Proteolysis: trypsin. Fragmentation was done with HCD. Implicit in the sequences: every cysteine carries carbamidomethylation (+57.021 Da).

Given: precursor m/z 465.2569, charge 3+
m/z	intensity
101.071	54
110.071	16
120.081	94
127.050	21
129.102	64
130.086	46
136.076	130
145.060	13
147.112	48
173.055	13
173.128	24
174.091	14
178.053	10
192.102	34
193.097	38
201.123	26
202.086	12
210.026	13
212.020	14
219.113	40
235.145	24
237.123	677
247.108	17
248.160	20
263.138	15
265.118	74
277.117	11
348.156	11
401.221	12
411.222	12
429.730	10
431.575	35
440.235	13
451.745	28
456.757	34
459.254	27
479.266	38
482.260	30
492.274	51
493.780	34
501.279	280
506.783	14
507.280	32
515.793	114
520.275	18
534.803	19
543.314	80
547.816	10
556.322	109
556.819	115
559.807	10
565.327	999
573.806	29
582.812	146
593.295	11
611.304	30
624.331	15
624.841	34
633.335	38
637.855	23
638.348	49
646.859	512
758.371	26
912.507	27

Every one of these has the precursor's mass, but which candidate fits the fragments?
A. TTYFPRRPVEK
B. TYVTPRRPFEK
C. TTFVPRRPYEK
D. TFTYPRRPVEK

Choice B, TYVTPRRPFEK. b and y ion matches: 4 for A, 8 for B, 4 for C and 4 for D.

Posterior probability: 99%
Peaks accounted for: imm F 120.08 | y1-H2O 129.10 | y1-NH3 130.09 | imm Y 136.08 | y1 147.11 | VT-CO internal 173.13 | VT internal 201.12 | YV-CO internal 235.15 | a2 237.12 | b2-H2O 247.11 | YV internal 263.14 | b2 265.12 | FE internal 277.12 | y10³⁺ 431.58 | y7-NH3²⁺ 456.76 | precursor-H2O³⁺ 459.25 | y8-H2O²⁺ 506.78 | y8-NH3²⁺ 507.28 | y8²⁺ 515.79 | y4 520.28 | y9-H2O²⁺ 556.32 | y9-NH3²⁺ 556.82 | b9²⁺ 559.81 | y9²⁺ 565.33 | b10²⁺ 624.33 | y10-H2O²⁺ 637.86 | y10-NH3²⁺ 638.35 | y10²⁺ 646.86 | y7-NH3 912.51